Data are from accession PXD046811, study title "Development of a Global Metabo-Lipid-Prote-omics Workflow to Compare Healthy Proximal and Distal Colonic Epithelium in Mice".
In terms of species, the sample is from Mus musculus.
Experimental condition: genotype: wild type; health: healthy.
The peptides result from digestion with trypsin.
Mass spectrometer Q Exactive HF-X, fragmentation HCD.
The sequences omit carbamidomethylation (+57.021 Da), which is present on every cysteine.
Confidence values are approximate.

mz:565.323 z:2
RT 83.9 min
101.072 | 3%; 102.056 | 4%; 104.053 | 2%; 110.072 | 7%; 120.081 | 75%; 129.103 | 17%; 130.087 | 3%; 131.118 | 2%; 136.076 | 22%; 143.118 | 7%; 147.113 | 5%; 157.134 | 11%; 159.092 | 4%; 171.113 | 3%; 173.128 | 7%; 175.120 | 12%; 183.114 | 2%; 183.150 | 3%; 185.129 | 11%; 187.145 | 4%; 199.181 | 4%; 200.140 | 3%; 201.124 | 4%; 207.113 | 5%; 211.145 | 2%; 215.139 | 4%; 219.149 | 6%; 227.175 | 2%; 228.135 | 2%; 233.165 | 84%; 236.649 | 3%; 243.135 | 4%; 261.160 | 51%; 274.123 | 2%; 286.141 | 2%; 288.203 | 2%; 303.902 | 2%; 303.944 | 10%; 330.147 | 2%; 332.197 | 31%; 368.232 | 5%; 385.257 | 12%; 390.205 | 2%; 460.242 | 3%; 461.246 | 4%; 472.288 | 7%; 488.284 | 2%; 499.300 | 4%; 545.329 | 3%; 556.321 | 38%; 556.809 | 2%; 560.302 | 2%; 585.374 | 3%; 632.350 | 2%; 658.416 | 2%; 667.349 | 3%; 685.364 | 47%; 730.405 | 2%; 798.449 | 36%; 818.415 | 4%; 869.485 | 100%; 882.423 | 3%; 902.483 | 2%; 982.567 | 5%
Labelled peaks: y1 +R 175.120, y2 +L 288.203, y3 +P 385.257, y4 +N 499.300, y5 +G 556.321, y6 +E 685.364, y7 +L 798.449, y8 +A 869.485, y9 +L 982.567, b2 +FL 261.160, b3 +A 332.197, y3-NH3 368.232, y6-H2O 667.349, a2 233.165, parent-NH3(2+) 556.809, int(LA-CO) 157.134, int(PL-CO) 183.150, int(LA) 185.129, int(PL) 211.145, int(LE-CO) 215.139, int(LE) 243.135, immonium E 102.056, immonium F 120.081
Best candidate: FLALEGNPLR, probability 0.99
Chemical formula: C52H84N14O14
Cleavages seen: 9 of 9
Protein match: Leucine-rich repeat-containing protein 40 (Lrrc40, Q9CRC8)
Protein positions: 338-347
Species: Mus musculus
Measured neutral mass: 1128.631 Da
Order not fixed by the main ion series: none